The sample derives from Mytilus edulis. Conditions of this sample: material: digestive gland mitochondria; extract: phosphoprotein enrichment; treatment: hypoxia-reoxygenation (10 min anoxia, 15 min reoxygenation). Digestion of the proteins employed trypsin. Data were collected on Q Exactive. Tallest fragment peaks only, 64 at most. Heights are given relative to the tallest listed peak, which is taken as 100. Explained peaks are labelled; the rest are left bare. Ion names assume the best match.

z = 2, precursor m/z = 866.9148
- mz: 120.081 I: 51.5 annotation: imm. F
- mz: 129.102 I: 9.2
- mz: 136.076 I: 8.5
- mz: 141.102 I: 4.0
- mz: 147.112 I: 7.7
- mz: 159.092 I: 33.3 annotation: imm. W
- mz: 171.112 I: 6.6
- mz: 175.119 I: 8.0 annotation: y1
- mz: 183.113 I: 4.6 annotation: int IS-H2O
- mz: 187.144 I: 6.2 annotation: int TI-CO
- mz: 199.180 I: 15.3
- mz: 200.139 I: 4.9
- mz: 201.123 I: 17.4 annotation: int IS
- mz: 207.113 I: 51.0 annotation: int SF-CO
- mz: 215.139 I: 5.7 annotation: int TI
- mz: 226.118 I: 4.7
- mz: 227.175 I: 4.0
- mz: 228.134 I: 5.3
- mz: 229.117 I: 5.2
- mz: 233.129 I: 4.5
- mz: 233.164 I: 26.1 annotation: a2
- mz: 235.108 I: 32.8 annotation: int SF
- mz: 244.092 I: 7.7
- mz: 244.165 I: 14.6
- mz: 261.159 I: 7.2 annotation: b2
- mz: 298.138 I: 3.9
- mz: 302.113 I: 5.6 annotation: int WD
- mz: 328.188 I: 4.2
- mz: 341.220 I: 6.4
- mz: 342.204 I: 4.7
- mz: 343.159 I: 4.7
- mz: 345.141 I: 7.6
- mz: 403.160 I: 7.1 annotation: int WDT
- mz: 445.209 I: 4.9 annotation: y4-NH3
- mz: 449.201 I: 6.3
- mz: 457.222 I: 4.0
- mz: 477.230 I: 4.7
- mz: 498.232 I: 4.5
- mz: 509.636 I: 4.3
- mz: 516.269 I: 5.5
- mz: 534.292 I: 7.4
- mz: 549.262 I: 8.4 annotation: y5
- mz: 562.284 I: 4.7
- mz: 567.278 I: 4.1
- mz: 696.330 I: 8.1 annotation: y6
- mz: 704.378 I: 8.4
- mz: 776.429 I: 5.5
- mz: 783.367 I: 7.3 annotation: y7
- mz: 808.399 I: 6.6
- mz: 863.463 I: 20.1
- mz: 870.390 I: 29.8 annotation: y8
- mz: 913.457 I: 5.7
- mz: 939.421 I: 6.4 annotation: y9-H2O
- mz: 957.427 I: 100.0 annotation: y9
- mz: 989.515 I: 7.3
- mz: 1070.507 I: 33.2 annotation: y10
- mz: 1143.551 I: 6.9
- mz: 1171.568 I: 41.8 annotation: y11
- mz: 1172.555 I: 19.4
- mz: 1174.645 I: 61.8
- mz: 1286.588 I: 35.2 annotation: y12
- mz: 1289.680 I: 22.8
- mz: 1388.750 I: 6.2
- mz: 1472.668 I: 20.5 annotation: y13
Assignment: FLWDTISSSFSGTER (prob. 0.99)
Calculated mass: 1731.8104 Da
Precursor error: +2.7 ppm
Matched intensity: 61%
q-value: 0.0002
Observed mass: 1731.815 Da